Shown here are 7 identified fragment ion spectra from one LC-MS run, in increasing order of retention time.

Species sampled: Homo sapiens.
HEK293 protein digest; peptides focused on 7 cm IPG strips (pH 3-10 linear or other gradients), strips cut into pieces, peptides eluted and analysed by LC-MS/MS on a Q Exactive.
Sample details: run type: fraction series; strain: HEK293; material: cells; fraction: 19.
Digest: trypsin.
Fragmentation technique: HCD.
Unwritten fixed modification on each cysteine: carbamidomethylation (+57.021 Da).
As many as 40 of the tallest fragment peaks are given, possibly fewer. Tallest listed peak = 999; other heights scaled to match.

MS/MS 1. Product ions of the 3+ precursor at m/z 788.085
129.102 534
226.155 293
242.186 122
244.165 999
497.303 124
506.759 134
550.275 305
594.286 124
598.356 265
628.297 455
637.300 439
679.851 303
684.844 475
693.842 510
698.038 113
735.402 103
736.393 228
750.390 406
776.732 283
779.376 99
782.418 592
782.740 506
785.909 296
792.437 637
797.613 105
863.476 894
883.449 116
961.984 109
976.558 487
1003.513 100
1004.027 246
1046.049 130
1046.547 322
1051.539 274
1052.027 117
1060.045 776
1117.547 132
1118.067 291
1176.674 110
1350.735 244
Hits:
1. KLDSTQTTHSSSLIAGHTGPVPK [0.99]
Share of listed intensity explained: 76%
Bonds covered: 13 of 22
Protein: Ubinuclein-2 (UBN2, Q6ZU65)
Protein positions: 820-842
Precursor neutral mass: 2361.233 Da
Order not fixed by the main ion series: K1-L2, S4-H9, G16-H17, P20-V21, P22-K23
Matched peaks:
mz,ion
244.165,y2
863.476,y9
1060.045,b21²⁺
792.437,y8
782.418,p-NH3³⁺
129.102,y1-H2O
693.842,b13²⁺
976.558,y10
684.844,b13-H2O²⁺
628.297,b12-H2O²⁺
637.300,b12²⁺
750.390,b14²⁺
550.275,b10²⁺
785.909,b15²⁺
226.155,y2-H2O
1051.539,b21-NH3²⁺
598.356,y6
1350.735,y14
506.759,b9²⁺
497.303,y5
242.186,b2
1052.027,y21-H2O²⁺
1176.674,y12
961.984,b19²⁺
1003.513,y20²⁺

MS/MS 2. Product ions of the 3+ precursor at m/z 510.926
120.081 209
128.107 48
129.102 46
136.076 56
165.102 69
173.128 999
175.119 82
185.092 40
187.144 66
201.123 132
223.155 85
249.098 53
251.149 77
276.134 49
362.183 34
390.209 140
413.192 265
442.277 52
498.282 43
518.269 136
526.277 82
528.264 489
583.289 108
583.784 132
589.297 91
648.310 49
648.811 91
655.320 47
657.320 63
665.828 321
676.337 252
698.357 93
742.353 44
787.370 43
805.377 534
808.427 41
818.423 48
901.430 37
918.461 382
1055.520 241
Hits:
1. SIFQHIQ[Deamidated]SAQSQR [0.99]
Share of listed intensity explained: 83%
Bonds covered: 8 of 12
Protein: Thyroid hormone receptor-associated protein 3 (THRAP3, Q9Y2W1)
Protein positions: 609-621
Precursor neutral mass: 1529.756 Da
Order not fixed by the main ion series: S1-I2, F3-Q4, S8-A9, S11-Q12
Matched peaks:
mz,ion
173.128,a2
805.377,y7
528.264,y9²⁺
918.461,y8
665.828,y11²⁺
413.192,internal FQH
676.337,y6
1055.520,y9
120.081,imm F
390.209,y3
518.269,y4
201.123,b2
583.784,y10-NH3²⁺
583.289,y10-H2O²⁺
223.155,internal HI-CO
526.277,internal IFQH
175.119,y1
251.149,internal HI
657.320,y11-NH3²⁺
276.134,internal FQ
787.370,y7-H2O
901.430,y8-NH3

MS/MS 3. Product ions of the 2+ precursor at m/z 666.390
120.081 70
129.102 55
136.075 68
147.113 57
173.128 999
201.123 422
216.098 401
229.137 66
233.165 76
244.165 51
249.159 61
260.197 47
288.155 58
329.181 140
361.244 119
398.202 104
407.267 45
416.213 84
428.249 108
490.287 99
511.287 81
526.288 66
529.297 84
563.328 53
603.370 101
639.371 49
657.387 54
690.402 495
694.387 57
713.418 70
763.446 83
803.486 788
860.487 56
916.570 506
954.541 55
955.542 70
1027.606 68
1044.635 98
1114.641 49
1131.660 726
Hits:
1. TVSQIISLQ[Deamidated]TLK [0.99]
Share of listed intensity explained: 85%
Bonds covered: 10 of 11
Protein: Ribosomal L1 domain-containing protein 1 (RSL1D1, O76021)
Protein positions: 125-136
Precursor neutral mass: 1330.765 Da
Order not fixed by the main ion series: T1-V2
Matched peaks:
mz,ion
173.128,a2
803.486,y7
1131.660,y10
916.570,y8
690.402,y6
201.123,b2
216.098,internal SQ
329.181,internal SQI
361.244,y3
428.249,internal VSQI
398.202,b4-H2O
603.370,y5
490.287,y4
1044.635,y9
416.213,b4
529.297,b5
511.287,b5-H2O
1027.606,y9-NH3
288.155,b3
147.113,y1
129.102,y1-H2O
657.387,p-H2O²⁺
1114.641,y10-NH3
260.197,y2

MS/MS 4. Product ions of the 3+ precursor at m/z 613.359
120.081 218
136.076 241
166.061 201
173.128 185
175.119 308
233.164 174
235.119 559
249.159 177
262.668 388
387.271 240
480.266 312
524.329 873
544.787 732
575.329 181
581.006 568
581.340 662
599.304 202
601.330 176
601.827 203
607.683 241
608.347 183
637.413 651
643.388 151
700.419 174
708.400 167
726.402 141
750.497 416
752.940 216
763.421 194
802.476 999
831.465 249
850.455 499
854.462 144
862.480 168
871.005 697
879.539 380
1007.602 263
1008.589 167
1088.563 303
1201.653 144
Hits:
1. PHVRPIMQELLHIVR [0.99]
Share of listed intensity explained: 75%
Bonds covered: 11 of 14
Protein: Importin-8 (IPO8, O15397)
Protein positions: 538-552
Precursor neutral mass: 1837.055 Da
Order not fixed by the main ion series: R4-I6, I13-V14
Matched peaks:
mz,ion
802.476,y13²⁺
524.329,y4
544.787,b9²⁺
871.005,y14²⁺
581.340,y14³⁺ isotope
637.413,y5
581.006,y14³⁺
235.119,b2
750.497,y6
262.668,y4²⁺
879.539,y7
480.266,b8²⁺
175.119,y1
1088.563,b9
1007.602,y8
831.465,b7
607.683,p-NH3³⁺
387.271,y3
752.940,y12²⁺
601.827,b10²⁺ isotope
601.330,b10²⁺
700.419,b6
1201.653,b10
726.402,b12²⁺

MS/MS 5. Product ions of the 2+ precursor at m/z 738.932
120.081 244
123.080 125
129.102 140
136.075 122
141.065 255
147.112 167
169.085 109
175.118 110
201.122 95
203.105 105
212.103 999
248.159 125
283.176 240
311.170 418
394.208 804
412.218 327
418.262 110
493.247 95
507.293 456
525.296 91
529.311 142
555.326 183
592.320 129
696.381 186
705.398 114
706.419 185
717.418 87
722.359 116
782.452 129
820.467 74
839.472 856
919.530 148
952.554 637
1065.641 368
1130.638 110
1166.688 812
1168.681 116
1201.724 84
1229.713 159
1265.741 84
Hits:
1. [Carbamyl]-PAVTLLGNIHAVTK [0.99]
Share of listed intensity explained: 75%
Bonds covered: 12 of 13
Protein: 2-hydroxyacyl-CoA lyase 1 (HACL1, Q9UJ83)
Protein positions: 317-330
Precursor neutral mass: 1475.849 Da
Order not fixed by the main ion series: N8-I9
Matched peaks:
mz,ion
212.103,b2
839.472,y8
1166.688,y11
394.208,b4-H2O
952.554,y9
507.293,b5-H2O
311.170,b3
1065.641,y10
412.218,b4
141.065,b1
283.176,a3
555.326,y5
147.112,y1
129.102,y1-H2O
782.452,y7
248.159,y2
1130.638,b11
418.262,y4
201.122,internal VT
525.296,b5
1265.741,y12

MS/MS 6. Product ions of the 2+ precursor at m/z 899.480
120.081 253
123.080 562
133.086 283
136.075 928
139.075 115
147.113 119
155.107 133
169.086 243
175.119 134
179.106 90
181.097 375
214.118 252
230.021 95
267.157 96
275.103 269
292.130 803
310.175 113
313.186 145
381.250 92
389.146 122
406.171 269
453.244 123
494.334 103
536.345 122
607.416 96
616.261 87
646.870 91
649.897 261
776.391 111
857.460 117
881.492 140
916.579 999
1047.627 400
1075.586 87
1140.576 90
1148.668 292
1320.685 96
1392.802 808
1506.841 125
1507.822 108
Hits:
1. YQNPFTMPVAILLYK [0.99]
Share of listed intensity explained: 61%
Bonds covered: 8 of 14
Protein: Erythroid differentiation-related factor 1 (EDRF1, Q3B7T1)
Protein positions: 448-462
Precursor neutral mass: 1796.945 Da
Order not fixed by the main ion series: Y1-Q2, P4-F5, P8-I11
Matched peaks:
mz,ion
916.579,y8
136.075,imm Y
1392.802,y12
292.130,b2
1047.627,y9
1148.668,y10
406.171,b3
275.103,b2-NH3
120.081,imm F
1506.841,y13
389.146,b3-NH3
536.345,y4
147.113,y1
310.175,y2
494.334,internal PVAIL
607.416,internal PVAILL
381.250,internal PVAI

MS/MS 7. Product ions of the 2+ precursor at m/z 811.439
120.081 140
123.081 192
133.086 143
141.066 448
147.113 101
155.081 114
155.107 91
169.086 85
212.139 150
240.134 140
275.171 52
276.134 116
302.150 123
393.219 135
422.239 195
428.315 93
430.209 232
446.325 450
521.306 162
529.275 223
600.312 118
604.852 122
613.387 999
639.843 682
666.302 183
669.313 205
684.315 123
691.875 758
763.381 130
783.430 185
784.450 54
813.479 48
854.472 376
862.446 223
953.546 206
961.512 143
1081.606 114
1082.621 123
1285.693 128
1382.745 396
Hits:
1. [Carbamyl]-PVPGFQVAYVVFQK [0.99]
Share of listed intensity explained: 51%
Bonds covered: 11 of 13
Protein: Ribosomal RNA-processing protein 7 homolog A (RRP7A, Q9Y3A4)
Protein positions: 112-125
Precursor neutral mass: 1620.863 Da
Order not fixed by the main ion series: G4-F5, Y9-V10
Matched peaks:
mz,ion
691.875,y12²⁺
141.066,b1
1382.745,y12
854.472,y7
430.209,internal PGFQ
529.275,internal PGFQV
953.546,y8
422.239,y3
783.430,y6
521.306,y4
212.139,a2
120.081,imm F
240.134,b2
1285.693,y11
302.150,internal PGF
600.312,internal PGFQVA
276.134,internal FQ
1081.606,y9
155.081,internal PG
147.113,y1
275.171,y2